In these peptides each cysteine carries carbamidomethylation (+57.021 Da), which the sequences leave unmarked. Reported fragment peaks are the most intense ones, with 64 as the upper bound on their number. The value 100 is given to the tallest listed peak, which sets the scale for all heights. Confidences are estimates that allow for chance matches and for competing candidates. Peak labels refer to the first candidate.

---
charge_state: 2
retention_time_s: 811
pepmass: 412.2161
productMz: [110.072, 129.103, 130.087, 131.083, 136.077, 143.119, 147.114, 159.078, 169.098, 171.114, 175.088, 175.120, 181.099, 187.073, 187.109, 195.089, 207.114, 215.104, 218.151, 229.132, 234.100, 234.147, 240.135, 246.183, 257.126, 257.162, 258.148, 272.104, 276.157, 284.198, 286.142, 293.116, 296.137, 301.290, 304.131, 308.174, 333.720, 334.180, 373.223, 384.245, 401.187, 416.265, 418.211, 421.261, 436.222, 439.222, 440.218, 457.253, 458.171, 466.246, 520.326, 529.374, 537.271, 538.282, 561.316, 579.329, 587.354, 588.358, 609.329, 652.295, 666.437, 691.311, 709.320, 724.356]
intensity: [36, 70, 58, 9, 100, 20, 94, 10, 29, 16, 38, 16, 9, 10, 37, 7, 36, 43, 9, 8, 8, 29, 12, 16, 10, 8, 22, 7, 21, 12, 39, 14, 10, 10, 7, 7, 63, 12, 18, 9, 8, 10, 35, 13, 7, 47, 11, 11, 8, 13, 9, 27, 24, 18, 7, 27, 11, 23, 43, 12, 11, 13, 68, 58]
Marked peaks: 129.103: y1-H2O, 130.087: y1-NH3, 136.077: imm Y, 147.114: y1, 187.109: a2, 215.104: b2, 258.148: a3, 276.157: y2, 286.142: b3, 334.180: int(AVY), 439.222: y3, 609.329: y5, 724.356: y6
Assignment: VDAVYEK
Confidence: firm
PTMs: none
Intensity explained: 43%
Backbone bonds with an ion: 6 of 6
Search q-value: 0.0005
Protein: Collagenase 3 (MMP13, P45452)

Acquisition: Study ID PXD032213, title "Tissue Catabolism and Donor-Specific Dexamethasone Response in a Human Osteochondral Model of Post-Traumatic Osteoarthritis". The specimen is from Homo sapiens. The sample: material: explant culture medium; clinical group: normal (Collins grade 0-1); treatment: mechanical injury + TNF-alpha/IL-6/sIL-6R; dose: 60% strain impact; 25 ng/mL TNF-alpha + 50 ng/mL IL-6 + 250 ng/mL sIL-6R; time: pooled medium days 3-21; medium: low-glucose phenol red-free DMEM. Enzyme used for proteolysis: trypsin. Acquisition details: instrument Q Exactive HF-X, fragmentation HCD.